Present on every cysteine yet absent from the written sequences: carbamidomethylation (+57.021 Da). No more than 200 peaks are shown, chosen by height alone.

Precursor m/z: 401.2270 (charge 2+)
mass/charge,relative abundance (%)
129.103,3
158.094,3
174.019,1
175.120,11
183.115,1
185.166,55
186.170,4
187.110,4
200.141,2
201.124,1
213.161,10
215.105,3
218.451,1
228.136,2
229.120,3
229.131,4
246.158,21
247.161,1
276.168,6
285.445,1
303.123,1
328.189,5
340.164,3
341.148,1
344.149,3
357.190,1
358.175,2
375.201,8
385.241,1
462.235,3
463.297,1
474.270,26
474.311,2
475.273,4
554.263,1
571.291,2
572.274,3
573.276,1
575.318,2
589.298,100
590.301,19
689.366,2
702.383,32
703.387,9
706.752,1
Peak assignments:
158.094  y1-NH3
175.120  y1
185.166  a2
186.170  a2+i
187.110  internal-DV-CO
201.124  internal-LD-CO
213.161  b2
215.105  internal-DV
229.120  internal-LD
229.131  y2-NH3
246.158  y2
247.161  y2+i
328.189  b3
344.149  internal-DVE
357.190  y3-H2O
358.175  y3-NH3
375.201  y3
474.270  y4
475.273  y4+i
571.291  y5-H2O
572.274  y5-NH3
573.276  y5-NH3+i
589.298  y5
590.301  y5+i
702.383  y6
703.387  y6+i
Candidate: VLDVEAR (prob. 0.99)
Elemental formula: C34H60N10O12; Precursor error: +0.3 ppm; Bond coverage: 6 of 6; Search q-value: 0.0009; Observed mass: 800.439 Da; Order not shown by the fragments: none

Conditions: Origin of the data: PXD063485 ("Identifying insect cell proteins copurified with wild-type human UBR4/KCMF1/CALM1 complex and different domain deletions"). Taxonomy: Trichoplusia ni. Human UBR4/KCMF1/CALM1 E4 ubiquitin ligase complexes (wild type and deletions of the KCMF1 ZZ-DZB domain, the UBR4 BS2 domain or the UBR4 UBL domain) were purified from insect cells. LC-MS identified insect proteins that copurify with the complexes, looking for proteins lost on domain deletion. Digests with three proteases were used to map the native N-termini of the copurified proteins. Each run is a combined search result covering several complex variants. The sample: strain: High Five cells; material: purified recombinant human UBR4/KCMF1/CALM1 complex with copurified insect proteins; extract: HisTrap affinity and size-exclusion purification. The digest was prepared with trypsin. The instrument in this experiment was Orbitrap Exploris 480; ions were fragmented by HCD.